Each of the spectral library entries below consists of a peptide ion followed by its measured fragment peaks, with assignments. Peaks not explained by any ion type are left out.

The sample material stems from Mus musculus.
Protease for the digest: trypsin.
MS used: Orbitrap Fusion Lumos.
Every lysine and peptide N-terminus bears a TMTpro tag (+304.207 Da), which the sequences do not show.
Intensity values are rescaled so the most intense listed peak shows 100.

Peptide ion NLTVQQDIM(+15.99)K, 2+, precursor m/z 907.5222
305.214; 50% tag ion
391.263; 11% a1
419.257; 89% b1
451.320; 73% y1
504.347; 25% a2
532.341; 62% b2
534.357; 61% y2-CH4SO
598.354; 15% y2
605.394; 12% a3
615.379; 16% b3-H2O
633.389; 100% b3
647.442; 39% y3-CH4SO
704.463; 17% a4
711.440; 15% y3
714.446; 21% b4-H2O
732.458; 61% b4
762.467; 21% y4-CH4SO
860.514; 33% b5
875.520; 20% precursor-CH4SO^2
890.525; 21% y5-CH4SO
988.575; 21% b6
1018.583; 24% y6-CH4SO
1103.599; 58% b7
1117.648; 12% y7-CH4SO
1188.689; 17% a8
1216.682; 18% b8
Confidence: 99%

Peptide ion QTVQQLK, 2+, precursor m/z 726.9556
305.214; 40% tag ion
405.277; 23% a1
433.273; 92% b1
451.319; 100% y1
506.325; 14% a2
516.310; 12% b2-H2O
534.320; 64% b2
564.404; 54% y2
605.394; 22% a3
615.378; 17% b3-H2O
633.388; 69% b3
675.437; 13% y3-NH3
692.463; 39% y3
733.452; 11% a4
761.447; 67% b4
802.511; 10% y4-H2O
803.497; 24% y4-NH3
820.521; 48% y4
861.510; 17% a5
889.505; 71% b5
919.589; 24% y5
974.597; 9% a6
1002.591; 40% b6
1020.634; 37% y6
Confidence: 99%

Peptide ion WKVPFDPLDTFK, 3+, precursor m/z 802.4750
305.214; 38% tag ion
451.319; 59% y1
491.293; 22% b1
598.389; 29% y2
699.435; 39% y3
814.463; 31% y4
895.601; 10% a2
923.596; 62% b2
994.669; 24% a3
1022.664; 77% b3
1024.598; 87% y6
1266.781; 12% b5
1381.811; 100% b6
1383.746; 28% y9
Confidence: 99%

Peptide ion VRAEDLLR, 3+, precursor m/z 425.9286
112.087; 10% Imm-R-NH3
158.092; 25% y1-NH3
175.119; 100% y1
271.175; 22% y2-NH3
288.202; 14% y2
305.214; 33% tag ion
376.288; 7% a1
401.286; 55% y3
404.282; 29% b1
516.311; 21% y4
543.357; 14% b2-NH3
645.354; 11% y5
716.391; 25% y6
855.464; 18% y7-NH3
875.489; 80% b5
988.576; 11% b6
Confidence: 99%

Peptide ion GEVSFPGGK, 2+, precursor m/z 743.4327
305.214; 22% tag ion
362.236; 8% b1
451.319; 26% y1
463.285; 6% a2
491.278; 24% b2
508.342; 7% y2
562.354; 8% a3
565.364; 7% y3
590.347; 19% b3
649.386; 4% a4
659.368; 10% b4-H2O
662.415; 100% y4
677.378; 39% b4
796.451; 19% a5
806.436; 14% b5-H2O
809.483; 18% y5
824.446; 28% b5
896.515; 14% y6
995.586; 4% y7
Confidence: 99%

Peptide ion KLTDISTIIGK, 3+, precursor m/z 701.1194
305.214; 19% tag ion
369.262; 11% b1^2
451.320; 38% y1
508.342; 79% y2
621.426; 59% y3
734.512; 15% y4
835.555; 13% y5
922.588; 17% y6
1035.671; 13% y7
1066.675; 100% b4
1179.760; 17% b5
1266.793; 40% b6
1339.847; 8% a7
1349.827; 40% b7-H2O
1367.840; 42% b7
1462.912; 18% b8-H2O
1480.927; 22% b8
1594.006; 9% b9
Confidence: 99%